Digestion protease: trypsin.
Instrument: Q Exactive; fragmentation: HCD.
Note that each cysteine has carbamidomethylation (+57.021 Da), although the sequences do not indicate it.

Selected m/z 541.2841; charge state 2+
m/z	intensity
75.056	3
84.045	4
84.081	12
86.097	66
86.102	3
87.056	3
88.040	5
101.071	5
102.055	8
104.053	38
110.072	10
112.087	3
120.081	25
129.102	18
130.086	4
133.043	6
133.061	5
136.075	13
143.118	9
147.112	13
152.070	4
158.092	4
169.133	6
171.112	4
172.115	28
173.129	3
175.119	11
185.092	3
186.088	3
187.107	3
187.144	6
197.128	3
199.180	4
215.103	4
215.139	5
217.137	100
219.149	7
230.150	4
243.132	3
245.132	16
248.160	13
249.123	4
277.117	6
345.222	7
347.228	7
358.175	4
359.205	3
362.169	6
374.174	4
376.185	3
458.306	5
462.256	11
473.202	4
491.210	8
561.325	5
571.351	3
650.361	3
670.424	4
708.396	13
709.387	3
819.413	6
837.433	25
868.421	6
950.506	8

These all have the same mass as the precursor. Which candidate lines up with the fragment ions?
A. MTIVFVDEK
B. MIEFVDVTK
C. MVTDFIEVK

Option B. The matched b and y ions number 2 for A, 9 for B and 2 for C.

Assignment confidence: confident
Annotated peaks: 147.112 is y1, 248.160 is y2, 347.228 is y3, 462.256 is y4, 561.325 is y5, 708.396 is y6, 837.433 is y7, 245.132 is b2, 374.174 is b3, 129.102 is y1-H2O, 130.086 is y1-NH3, 230.150 is y2-H2O, 217.137 is a2, 187.107 is internal VD-CO, 215.103 is internal VD, 215.139 is internal IE-CO, 243.132 is internal IE, 249.123 is internal EF-CO, 277.117 is internal EF, 358.175 is internal EFV-H2O, 362.169 is internal FVD, 376.185 is internal EFV, 491.210 is internal EFVD, 84.045 is imm(E-H2O), 84.081 is imm(K-NH3), 86.097 is imm(L/I), 88.040 is imm(D), 102.055 is imm(E), 104.053 is imm(M), 120.081 is imm(F)